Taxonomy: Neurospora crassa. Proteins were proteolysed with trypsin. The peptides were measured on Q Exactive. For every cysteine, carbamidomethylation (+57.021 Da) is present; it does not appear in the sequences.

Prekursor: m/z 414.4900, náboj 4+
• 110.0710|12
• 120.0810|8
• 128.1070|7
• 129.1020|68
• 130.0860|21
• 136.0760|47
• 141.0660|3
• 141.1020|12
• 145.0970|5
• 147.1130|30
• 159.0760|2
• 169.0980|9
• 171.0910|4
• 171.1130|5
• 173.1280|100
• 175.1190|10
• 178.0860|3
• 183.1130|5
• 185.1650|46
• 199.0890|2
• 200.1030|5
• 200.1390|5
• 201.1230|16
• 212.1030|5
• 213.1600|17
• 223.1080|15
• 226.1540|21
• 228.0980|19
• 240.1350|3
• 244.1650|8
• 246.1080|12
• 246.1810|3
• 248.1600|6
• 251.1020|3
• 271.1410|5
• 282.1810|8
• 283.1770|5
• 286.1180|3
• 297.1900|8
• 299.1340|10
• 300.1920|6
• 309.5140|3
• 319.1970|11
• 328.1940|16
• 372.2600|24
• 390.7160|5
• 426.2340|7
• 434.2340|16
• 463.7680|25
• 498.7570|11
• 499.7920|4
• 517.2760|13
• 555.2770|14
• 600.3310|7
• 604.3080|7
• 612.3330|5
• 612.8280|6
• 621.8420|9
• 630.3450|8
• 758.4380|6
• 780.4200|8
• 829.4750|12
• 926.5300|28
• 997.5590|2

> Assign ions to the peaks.
y1-H2O 129.1020 | y1-NH3 130.0860 | y1 147.1130 | a2 185.1650 | b2 213.1600 | internal SGT-H2O 228.0980 | internal APA 240.1350 | internal SGT 246.1080 | b3-H2O 282.1810 | internal PAK 297.1900 | b3 300.1920 | y8+++ 309.5140 | y3 372.2600 | internal PAKE 426.2340 | y8++ 463.7680 | internal PAKEE 555.2770 | y5-H2O 612.3330 | y12-H2O++ 612.8280 | y12++ 621.8420 | y5 630.3450 | y6 758.4380 | y7 829.4750 | y8 926.5300 | y9 997.5590

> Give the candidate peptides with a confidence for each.
VLSISGTAPAKEEPKK [confident, 99%]